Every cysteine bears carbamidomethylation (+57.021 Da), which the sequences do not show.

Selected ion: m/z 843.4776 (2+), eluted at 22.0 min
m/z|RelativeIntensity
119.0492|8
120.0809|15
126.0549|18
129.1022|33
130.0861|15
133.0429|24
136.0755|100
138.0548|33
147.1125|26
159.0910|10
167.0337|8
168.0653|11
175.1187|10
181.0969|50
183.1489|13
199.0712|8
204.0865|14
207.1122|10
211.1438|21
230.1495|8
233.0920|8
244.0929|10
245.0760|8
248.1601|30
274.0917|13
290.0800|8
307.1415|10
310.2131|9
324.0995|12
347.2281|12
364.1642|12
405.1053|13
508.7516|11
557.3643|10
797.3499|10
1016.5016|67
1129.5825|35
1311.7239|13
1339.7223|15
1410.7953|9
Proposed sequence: TRVLSNTEDLPLVTK
Certainty: high
Next best: n/a
PTMs: none
Chemical formula: C73H128N20O25
Error: +2.8 ppm
Share of listed intensity explained: 38%
Cleavages seen: 5 of 14
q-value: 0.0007
Termini: one end was not made by the enzyme
Stretches of unproven order: T1-D9, P11-L12
Matched peaks:
147.11: y1
248.16: y2
347.23: y3
557.36: y5
1016.50: b9
508.75: b9++
1129.58: b10
1339.72: b12
129.10: y1-H2O
130.09: y1-NH3
230.15: y2-H2O
1311.72: y12-H2O
310.21: int. PLV

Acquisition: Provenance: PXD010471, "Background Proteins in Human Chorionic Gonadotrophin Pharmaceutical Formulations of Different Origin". This one is from Homo sapiens. Digest: trypsin. Fragmentation: HCD; instrument: Q Exactive.